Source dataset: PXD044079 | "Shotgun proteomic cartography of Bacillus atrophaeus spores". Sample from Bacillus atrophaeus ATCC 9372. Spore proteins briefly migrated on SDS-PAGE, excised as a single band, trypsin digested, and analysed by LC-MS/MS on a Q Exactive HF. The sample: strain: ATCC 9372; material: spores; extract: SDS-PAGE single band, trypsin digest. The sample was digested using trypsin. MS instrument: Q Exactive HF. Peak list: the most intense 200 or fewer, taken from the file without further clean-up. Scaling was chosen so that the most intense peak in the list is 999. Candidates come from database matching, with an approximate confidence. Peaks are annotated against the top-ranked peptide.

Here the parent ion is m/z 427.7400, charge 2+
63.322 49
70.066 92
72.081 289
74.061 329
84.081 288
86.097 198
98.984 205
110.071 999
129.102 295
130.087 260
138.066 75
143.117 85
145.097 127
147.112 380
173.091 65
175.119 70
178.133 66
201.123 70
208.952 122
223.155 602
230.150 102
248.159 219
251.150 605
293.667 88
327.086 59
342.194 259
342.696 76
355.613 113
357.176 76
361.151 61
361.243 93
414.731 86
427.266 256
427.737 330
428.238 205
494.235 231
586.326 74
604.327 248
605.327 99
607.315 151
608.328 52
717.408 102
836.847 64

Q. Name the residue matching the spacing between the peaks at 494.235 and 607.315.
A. A gap of 113.080 fits leucine or isoleucine (L/I), residue mass 113.084.

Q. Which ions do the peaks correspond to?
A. 147.112: y1, 248.159: y2, 361.243: y3, 604.327: y6, 717.408: y7, 251.150: b2, 494.235: b5, 607.315: b6, 129.102: y1-H2O, 130.087: y1-NH3, 230.150: y2-H2O, 223.155: a2, 427.737: p++, 357.176: int LGAD, 74.061: immonium T, 84.081: immonium K-NH3, 86.097: immonium L/I, 110.071: immonium H, 428.238: p++ isotope, 605.327: y6 isotope

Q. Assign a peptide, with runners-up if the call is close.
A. HLGADLTK
How sure: 99%

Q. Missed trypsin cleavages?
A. No.